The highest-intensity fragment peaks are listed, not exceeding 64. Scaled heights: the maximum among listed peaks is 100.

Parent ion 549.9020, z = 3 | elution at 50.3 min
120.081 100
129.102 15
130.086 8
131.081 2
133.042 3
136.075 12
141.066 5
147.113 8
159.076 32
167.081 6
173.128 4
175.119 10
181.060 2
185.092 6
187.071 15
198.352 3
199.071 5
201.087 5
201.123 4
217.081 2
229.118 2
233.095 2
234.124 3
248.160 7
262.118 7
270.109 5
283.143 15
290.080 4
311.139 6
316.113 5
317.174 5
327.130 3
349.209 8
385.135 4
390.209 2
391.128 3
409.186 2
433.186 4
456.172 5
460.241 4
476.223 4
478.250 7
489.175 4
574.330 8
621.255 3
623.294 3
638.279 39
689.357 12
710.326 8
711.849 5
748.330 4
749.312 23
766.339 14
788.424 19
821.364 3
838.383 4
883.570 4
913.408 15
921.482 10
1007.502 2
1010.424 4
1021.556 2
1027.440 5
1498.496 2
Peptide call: DAESAFNFQC[+57.0215]ETTK (near certain)
Mods: carbamidomethylation on C10; Calculated mass: 1646.6883 Da; Intensity explained: 66%; Order taken from the database: D1-A2, S4-F6
Fragment ions:
F immonium: 120.081
y5: 638.279
a2: 159.076
y6-NH3: 749.312
y7: 913.408
y1-H2O: 129.102
b2: 187.071
y6: 766.339
y1: 147.113
y3: 349.209
y1-NH3: 130.086
internal FN: 262.118
y4: 478.250
y2: 248.160
b5-H2O: 456.172
internal AE: 201.087
b3: 316.113
internal ES-H2O: 199.071
y8: 1027.440
y4-H2O: 460.241
b9: 1010.424
y6-H2O: 748.330
internal C[+57.0215]E: 290.080
b4-H2O: 385.135
C(cam) immonium: 133.042
internal FN-CO: 234.124
b6: 621.255
internal C[+57.0215]ET: 391.128
internal ES: 217.081
internal FNF: 409.186
Looks chimeric with: FYVDIAGTGR (2+, m/z 549.78): y1 175.119, b2 311.139, y4 390.209, y6 574.330, y7 689.357, y8 788.424

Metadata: Species sampled: Schistosoma mansoni. Experimental condition: material: esophageal fragment of adult worm; time: adult, 45 days after mouse infection. The proteins had been digested by trypsin. Tandem mass spectra were obtained on Q Exactive HF.